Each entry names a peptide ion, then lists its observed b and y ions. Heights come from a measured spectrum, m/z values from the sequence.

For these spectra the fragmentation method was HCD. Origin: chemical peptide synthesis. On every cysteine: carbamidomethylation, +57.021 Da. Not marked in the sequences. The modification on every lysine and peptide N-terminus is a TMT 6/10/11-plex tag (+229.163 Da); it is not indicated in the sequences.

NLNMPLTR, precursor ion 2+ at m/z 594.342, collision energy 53
175.119	65	y1
276.167	10	y2
344.213	100	b1
389.251	2	y3
457.297	60	b2
486.303	12	y4
571.340	100	b3
617.344	2	y5
702.381	9	b4
731.387	1	y6
844.471	1	y7

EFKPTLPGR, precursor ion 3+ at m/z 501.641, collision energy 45
165.100	4	y3^2
175.119	100	y1
232.140	8	y2
329.193	67	y3
359.213	75	b1
432.273	64	b3^2
442.277	20	y4
480.800	4	b4^2
499.321	7	y7^2
506.281	36	b2
531.323	37	b5^2
543.325	12	y5
572.856	11	y8^2
587.865	6	b6^2
640.378	72	y6

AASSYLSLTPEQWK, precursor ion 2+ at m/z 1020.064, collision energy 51
301.207	100	b1
372.244	66	b2
376.276	30	y1
459.276	59	b3
546.308	66	b4
562.355	10	y2
690.414	2	y3
709.372	34	b5
822.456	14	b6
909.488	7	b7
916.509	2	y5

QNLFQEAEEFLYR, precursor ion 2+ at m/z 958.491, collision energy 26
175.119	68	y1
338.182	28	y2
358.229	93	b1
472.272	25	b2
585.356	64	b3
598.335	63	y4
727.377	38	y5
732.424	60	b4
860.483	39	b5
927.457	53	y7
989.525	68	b6
1060.562	38	b7
1189.605	39	b8
1318.648	90	b9
1331.627	100	y10
1558.754	60	y12
1578.800	38	b11

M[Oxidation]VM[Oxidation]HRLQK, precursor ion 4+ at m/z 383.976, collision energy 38
304.198	19	y5^3
376.276	35	y1
377.206	31	b1
386.232	6	y7^3
387.263	38	y4^2
455.793	100	y5^2
476.274	15	b2
504.334	11	y2
617.418	13	y3

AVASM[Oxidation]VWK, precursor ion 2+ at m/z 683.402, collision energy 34
301.207	100	b1
376.276	73	y1
400.276	93	b2
471.313	60	b3
558.345	38	b4
562.355	77	y2
661.423	42	y3
705.380	20	b5
804.449	18	b6
808.459	5	y4
895.491	11	y5
966.528	17	y6
990.528	7	b7
1065.596	10	y7

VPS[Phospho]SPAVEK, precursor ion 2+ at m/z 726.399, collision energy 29
329.239	100	b1
376.276	12	y1
386.742	2	y5^2
426.291	2	b2
505.318	9	y2
562.284	4	y8^2
593.290	1	b3
604.387	3	y3
675.424	2	y4
680.322	2	b4
772.477	14	y5
859.509	13	y6
1123.560	10	y8